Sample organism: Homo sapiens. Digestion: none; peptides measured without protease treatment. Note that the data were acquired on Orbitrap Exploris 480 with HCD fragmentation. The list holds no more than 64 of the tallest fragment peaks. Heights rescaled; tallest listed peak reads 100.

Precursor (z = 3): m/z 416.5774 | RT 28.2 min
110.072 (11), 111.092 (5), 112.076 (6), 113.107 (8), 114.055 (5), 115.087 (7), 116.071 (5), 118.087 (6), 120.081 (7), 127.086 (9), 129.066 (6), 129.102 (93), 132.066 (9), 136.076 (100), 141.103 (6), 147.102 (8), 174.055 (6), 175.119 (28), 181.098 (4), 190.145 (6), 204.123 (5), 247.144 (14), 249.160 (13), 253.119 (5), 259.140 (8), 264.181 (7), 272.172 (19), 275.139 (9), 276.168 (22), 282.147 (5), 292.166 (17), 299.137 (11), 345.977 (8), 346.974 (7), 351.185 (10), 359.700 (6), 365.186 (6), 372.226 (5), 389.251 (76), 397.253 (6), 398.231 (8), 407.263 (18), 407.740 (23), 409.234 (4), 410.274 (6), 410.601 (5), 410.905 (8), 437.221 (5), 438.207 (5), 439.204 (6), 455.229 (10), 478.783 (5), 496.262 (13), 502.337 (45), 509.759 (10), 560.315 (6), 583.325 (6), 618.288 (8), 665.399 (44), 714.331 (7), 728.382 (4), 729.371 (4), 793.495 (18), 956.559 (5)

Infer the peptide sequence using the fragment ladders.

The neutral mass calculated from the precursor m/z 416.5774 and charge 3+ is 1246.710 Da.

The y ions, taken from the C-terminus, build up from water plus a proton (19.018):
y1 175.119: +156.101 = R
y2 276.168: +101.049 = T
y3 389.251: +113.083 = L/I
y4 502.337: +113.086 = L/I
y5 665.399: +163.062 = Y
y6 793.495: +128.096 = K
y7 956.559: +163.064 = Y
Intact peptide (MH+) less the final y ion: 291.16 = perhaps K + Y (order unknown)

Beginning at a proton (1.007), read the b ions from the N-terminus:
b2 292.166: +291.159 = perhaps K + Y (order unknown)
b3 455.229: +163.063 = Y
b4 583.325: +128.096 = K

Putting the steps together: (291.159 Da)YKYLLTR. This is not a full sequence. L stands for leucine or isoleucine, which have the same mass.

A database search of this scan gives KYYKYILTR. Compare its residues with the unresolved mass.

291.159: KY, 291.158 by calculation
Peptide mass: 1246.707 Da (calculated).

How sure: secure
Ion assignments: 136.08 (immonium Y) | 175.12 (y1) | 259.14 (y2-NH3) | 275.14 (b2-NH3) | 276.17 (y2) | 292.17 (b2) | 365.19 (b5-NH3(2+)) | 372.23 (y3-NH3) | 389.25 (y3) | 397.25 (y6(2+)) | 410.91 (parent-NH3(3+)) | 437.22 (b3-H2O) | 438.21 (b3-NH3) | 455.23 (b3) | 478.78 (y7(2+)) | 502.34 (y4) | 560.32 (y8(2+)) | 583.33 (b4) | 665.40 (y5) | 728.38 (b5-H2O) | 793.50 (y6) | 956.56 (y7)